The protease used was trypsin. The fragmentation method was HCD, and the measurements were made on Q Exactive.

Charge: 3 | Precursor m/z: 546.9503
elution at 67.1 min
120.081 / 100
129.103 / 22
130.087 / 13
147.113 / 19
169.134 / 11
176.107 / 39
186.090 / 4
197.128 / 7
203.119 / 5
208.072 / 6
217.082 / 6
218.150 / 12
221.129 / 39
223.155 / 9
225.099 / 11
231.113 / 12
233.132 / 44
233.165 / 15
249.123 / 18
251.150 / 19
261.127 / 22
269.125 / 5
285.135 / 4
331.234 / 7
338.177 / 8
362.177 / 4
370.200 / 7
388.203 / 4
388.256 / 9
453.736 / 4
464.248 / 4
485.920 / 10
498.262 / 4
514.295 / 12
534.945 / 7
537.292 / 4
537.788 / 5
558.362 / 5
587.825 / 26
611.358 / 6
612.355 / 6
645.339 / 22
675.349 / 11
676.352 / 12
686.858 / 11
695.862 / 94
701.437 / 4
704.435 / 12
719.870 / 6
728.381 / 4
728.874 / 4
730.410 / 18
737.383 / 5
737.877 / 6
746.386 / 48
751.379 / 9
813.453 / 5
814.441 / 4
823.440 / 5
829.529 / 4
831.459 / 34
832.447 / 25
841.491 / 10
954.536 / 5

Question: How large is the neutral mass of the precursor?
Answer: 1637.829 Da [(m/z − 1.00728) × 3].

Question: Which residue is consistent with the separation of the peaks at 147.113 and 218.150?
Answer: The observed gap, 71.037, agrees with the residue mass of alanine (A), 71.037.

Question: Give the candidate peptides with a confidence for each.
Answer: FTTDSEEKVRDLAK 99%

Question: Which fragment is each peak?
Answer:
120.081: immonium F
695.862: y(12)^2
746.386: y(13)^2
221.129: a(2)
587.825: y(10)^2
645.339: y(11)^2
129.103: y(1)-18
147.113: y(1)
249.123: b(2)
130.087: y(1)-17
218.150: y(2)
231.113: b(2)-18
686.858: y(12)-18^2
331.234: y(3)
217.082: internal TD
737.383: y(13)-18^2
829.529: y(7)
464.248: y(12)^3
701.437: y(6)